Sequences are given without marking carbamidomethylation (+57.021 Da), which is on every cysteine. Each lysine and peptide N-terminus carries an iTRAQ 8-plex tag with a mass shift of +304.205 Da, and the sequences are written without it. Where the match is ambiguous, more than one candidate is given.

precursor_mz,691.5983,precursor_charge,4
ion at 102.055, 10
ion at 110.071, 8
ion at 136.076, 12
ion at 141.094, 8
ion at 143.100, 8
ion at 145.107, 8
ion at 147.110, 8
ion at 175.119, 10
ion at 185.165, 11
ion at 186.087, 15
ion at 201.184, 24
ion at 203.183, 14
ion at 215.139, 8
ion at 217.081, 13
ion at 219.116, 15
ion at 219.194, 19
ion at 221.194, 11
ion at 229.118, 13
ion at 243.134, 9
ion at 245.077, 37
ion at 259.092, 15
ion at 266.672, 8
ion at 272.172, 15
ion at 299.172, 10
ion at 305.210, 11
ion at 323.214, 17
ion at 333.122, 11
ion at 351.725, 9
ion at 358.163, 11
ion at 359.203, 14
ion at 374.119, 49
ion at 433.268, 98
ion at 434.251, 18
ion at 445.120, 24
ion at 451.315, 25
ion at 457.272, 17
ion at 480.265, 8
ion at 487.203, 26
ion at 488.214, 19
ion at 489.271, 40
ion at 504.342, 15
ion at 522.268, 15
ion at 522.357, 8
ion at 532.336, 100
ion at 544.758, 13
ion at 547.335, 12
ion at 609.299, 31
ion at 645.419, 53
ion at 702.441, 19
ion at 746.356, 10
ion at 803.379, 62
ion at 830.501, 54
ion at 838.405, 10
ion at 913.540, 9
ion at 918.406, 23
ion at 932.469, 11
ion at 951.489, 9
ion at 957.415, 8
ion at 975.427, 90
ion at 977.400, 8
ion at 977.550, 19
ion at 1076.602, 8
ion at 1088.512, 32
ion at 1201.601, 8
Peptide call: QVLGQM(+15.99)VIDEELLGDGHSYSPR, very likely
PTMs: oxidation on M6
Chemical formula: C112[13C]7H191N32[15N]O40S
Monoisotopic mass: 2762.3852 Da
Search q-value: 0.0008
Measured neutral mass: 2762.364 Da
Ion assignments: 102.055 -> immonium E, 110.071 -> immonium H, 136.076 -> immonium Y, 175.119 -> y1+, 186.087 -> GQ internal, 215.139 -> EL-CO internal, 217.081 -> DE-CO internal, 229.118 -> ID internal, 243.134 -> EL internal, 245.077 -> DE internal, 259.092 -> EE internal, 272.172 -> y2+, 299.172 -> LGQ internal, 305.210 -> whole tag, 333.122 -> GQM(+15.99) internal, 358.163 -> IDE internal, 359.203 -> y3+, 374.119 -> DEE internal, 433.268 -> b1+, 487.203 -> IDEE internal, 488.214 -> y9++, 504.342 -> a2+, 522.268 -> y4+, 532.336 -> b2+, 544.758 -> y10++, 609.299 -> y5+, 645.419 -> b3+, 702.441 -> b4+, 746.356 -> y6+, 803.379 -> y7+, 830.501 -> b5+, 913.540 -> b6-CH4SO+, 918.406 -> y8+, 957.415 -> y9-H2O+, 975.427 -> y9+, 1076.602 -> b7+, 1088.512 -> y10+, 1201.601 -> y11+

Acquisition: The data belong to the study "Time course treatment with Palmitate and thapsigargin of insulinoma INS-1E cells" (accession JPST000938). Sampled organism(s): Rattus rattus. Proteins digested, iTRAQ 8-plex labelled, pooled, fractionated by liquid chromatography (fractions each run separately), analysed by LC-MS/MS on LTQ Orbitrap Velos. Peptides were produced with trypsin as the protease. For these measurements the instrument was LTQ Orbitrap Velos and fragmentation was done by HCD.